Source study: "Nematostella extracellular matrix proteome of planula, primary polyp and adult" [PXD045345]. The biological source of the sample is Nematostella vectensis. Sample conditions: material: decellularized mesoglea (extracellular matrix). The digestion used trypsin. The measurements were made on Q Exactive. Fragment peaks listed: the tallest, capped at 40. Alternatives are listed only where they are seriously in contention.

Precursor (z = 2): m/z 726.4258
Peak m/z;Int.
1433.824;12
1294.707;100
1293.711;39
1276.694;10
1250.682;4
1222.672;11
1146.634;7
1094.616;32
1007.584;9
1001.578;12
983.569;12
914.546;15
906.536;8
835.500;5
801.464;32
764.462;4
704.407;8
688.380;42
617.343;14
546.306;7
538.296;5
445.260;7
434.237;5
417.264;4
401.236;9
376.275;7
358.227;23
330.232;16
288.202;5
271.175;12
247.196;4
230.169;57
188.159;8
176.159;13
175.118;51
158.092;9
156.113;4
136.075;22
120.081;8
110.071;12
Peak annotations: {"y1": 175.12, "y2": 288.20, "y4": 538.30, "y6": 764.46, "y7": 835.50, "y8": 906.54, "y9": 1007.58, "y10": 1094.62, "b1": 358.23, "b2": 445.26, "b3": 546.31, "b4": 617.34, "b5": 688.38, "b6": 801.46, "b7": 914.55, "b8": 1001.58, "y1-NH3": 158.09, "y2-NH3": 271.18, "y3-NH3": 434.24, "b8-H2O": 983.57, "b9-H2O": 1146.63, "a1": 330.23, "a2": 417.26, "Imm-Y": 136.08, "intact tag": 230.17}
Peptide matches:
- (+229.16)-QSTAALLSYLR | very high
Modifications: a TMT 6/10/11-plex tag on the N-terminus
Monoisotopic mass: 1450.8347 Da
Matched intensity: 62%
Cleavages seen: 10 of 10
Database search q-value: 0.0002
Organism: Nematostella vectensis
Neutral mass: 1450.837 Da
Order taken from the database: none